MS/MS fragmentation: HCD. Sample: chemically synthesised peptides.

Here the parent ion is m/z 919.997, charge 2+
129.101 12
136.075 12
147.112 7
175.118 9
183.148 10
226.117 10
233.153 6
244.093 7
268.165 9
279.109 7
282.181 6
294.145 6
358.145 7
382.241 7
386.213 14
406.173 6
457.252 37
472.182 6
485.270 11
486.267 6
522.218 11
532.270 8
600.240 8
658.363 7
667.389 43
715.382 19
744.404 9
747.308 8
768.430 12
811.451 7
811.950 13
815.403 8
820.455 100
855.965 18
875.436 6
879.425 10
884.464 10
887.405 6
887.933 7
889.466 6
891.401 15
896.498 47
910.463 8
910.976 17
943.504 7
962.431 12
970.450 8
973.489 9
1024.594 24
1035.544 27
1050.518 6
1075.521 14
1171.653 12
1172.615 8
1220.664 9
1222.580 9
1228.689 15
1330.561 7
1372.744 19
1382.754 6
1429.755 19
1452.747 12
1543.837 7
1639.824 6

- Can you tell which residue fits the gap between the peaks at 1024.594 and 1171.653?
  A difference of 147.059 is observed; it matches phenylalanine (F), residue mass 147.068.

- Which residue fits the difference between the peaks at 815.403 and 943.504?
  The observed gap, 128.101, agrees with the residue mass of lysine (K), 128.095.

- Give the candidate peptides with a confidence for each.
  * AGAPLGGSGFKGATPLPQGR	0.99

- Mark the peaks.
  175.118 -> y1 | 226.117 -> internal PQ | 268.165 -> internal PLG | 282.181 -> internal APL | 457.252 -> y4 | 658.363 -> y13(2+) | 667.389 -> y6 | 715.382 -> y15(2+) | 768.430 -> y7 | 811.451 -> y17-H2O(2+) | 811.950 -> y17-NH3(2+) | 815.403 -> b10 | 820.455 -> y17(2+) | 855.965 -> y18(2+) | 884.464 -> y19(2+) | 896.498 -> y9 | 910.976 -> p-H2O(2+) | 943.504 -> b11 | 1024.594 -> y10 | 1171.653 -> y11 | 1172.615 -> b14 | 1228.689 -> y12 | 1372.744 -> y14 | 1382.754 -> b16 | 1429.755 -> y15

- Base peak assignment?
  That peak, m/z 820.455, is y17(2+): the last 17 residues (PLGGSGFKGATPLPQGR), charge 2+.

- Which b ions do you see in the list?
  b10, b11, b14 and b16.

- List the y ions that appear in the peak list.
  y1, y4, y6, y7, y9, y10, y11, y12, y13, y14, y15, y17, y18 and y19.